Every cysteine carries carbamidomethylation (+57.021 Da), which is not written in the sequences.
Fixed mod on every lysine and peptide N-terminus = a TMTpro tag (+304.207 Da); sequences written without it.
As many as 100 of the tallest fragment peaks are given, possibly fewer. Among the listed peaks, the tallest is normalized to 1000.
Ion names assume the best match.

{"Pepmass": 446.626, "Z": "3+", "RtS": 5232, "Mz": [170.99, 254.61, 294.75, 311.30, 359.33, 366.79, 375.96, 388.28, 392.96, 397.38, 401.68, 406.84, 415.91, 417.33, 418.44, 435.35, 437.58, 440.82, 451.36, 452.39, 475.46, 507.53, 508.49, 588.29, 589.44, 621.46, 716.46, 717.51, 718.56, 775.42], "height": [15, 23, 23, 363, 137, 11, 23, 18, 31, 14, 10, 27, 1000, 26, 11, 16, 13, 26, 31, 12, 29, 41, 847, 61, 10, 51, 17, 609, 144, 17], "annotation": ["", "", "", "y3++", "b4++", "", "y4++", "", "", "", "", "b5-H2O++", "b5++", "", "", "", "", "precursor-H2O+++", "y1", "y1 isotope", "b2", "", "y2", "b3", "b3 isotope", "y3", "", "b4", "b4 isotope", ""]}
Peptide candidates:
  LGLELGK 0.85
  LGIEIGK 0.10
Calculated monoisotopic mass: 1336.8575 Da | Matched intensity: 92% | Measured neutral mass: 1336.856 Da | Stretches of unproven order: L1-G2

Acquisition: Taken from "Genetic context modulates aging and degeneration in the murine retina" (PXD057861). The biological material was derived from Mus musculus. Sample details: material: retina; mixed conditions: nine mouse strains at 4, 12 and 18 months, both sexes, plus pooled carrier channel. Enzyme: trypsin. Note that the data were acquired on Orbitrap Eclipse with CID fragmentation. Fragments were measured at unit resolution, so match them within 0.5 m/z.